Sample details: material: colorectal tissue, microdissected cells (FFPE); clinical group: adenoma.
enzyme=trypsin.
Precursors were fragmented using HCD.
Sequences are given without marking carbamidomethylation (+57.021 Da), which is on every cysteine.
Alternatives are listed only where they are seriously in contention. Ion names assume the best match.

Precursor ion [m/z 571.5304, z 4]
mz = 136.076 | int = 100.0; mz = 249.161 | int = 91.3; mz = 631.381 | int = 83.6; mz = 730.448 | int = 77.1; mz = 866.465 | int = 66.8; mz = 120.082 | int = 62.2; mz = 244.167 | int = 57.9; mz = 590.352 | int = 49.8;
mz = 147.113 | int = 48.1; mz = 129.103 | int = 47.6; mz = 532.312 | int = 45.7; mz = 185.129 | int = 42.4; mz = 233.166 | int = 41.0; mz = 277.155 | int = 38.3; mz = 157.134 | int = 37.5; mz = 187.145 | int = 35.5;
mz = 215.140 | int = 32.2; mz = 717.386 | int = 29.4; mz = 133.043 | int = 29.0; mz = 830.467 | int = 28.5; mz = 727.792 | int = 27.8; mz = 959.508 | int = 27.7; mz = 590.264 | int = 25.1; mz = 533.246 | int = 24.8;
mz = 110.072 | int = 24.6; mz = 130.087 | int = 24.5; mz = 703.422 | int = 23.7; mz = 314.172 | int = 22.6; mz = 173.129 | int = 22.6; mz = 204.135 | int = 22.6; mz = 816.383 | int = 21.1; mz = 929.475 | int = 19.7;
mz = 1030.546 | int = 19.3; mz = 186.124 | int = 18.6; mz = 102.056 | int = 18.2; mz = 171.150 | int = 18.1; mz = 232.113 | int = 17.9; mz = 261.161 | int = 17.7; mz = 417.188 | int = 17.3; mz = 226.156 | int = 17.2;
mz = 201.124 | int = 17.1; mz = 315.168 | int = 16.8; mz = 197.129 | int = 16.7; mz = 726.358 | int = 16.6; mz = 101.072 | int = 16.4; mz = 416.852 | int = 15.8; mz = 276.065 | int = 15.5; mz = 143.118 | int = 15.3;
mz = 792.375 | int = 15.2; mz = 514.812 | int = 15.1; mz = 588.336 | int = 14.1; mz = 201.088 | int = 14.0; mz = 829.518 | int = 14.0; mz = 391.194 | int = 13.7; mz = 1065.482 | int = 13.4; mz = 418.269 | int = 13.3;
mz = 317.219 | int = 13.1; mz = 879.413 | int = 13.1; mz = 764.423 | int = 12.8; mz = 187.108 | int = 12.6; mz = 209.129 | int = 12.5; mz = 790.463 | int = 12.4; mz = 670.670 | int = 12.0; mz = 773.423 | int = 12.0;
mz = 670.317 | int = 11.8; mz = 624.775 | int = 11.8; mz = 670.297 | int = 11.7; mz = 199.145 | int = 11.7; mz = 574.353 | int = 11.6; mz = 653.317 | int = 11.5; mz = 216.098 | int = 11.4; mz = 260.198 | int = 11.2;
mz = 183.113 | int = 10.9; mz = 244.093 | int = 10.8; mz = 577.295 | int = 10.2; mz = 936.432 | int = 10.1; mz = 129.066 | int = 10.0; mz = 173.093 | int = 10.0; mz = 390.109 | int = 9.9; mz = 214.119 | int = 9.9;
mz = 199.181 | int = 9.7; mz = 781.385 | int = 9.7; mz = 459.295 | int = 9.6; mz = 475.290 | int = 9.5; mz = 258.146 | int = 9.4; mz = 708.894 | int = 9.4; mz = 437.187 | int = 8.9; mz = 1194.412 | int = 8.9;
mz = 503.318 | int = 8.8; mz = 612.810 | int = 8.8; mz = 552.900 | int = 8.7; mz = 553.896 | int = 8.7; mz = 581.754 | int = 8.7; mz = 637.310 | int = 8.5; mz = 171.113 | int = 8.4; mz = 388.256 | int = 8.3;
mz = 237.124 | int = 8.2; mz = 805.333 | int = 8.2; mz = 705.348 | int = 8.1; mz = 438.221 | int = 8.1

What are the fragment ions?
{"147.113": "y1", "204.135": "y2", "317.219": "y3", "418.269": "y4", "532.312": "y5", "631.381": "y6", "730.448": "y7", "829.518": "y8", "261.161": "b2", "577.295": "b4", "705.348": "b5", "792.375": "b6", "879.413": "b7", "936.432": "b8", "1065.482": "b9", "533.246": "b9²⁺", "590.264": "b10²⁺", "727.792": "b12²⁺", "129.103": "y1-H2O", "130.087": "y1-NH3", "186.124": "y2-H2O", "187.108": "y2-NH3", "201.124": "y4-NH3²⁺", "258.146": "y5-NH3²⁺", "581.754": "b10-NH3²⁺", "233.166": "a2", "314.172": "internal DVV", "315.168": "internal VNT", "390.109": "internal NCD", "101.072": "Q immonium", "102.056": "E immonium", "120.082": "F immonium", "133.043": "C(cam) immonium"}

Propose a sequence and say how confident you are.
FLCRQSSGENCDVVVNTLGK [very strong, 99%]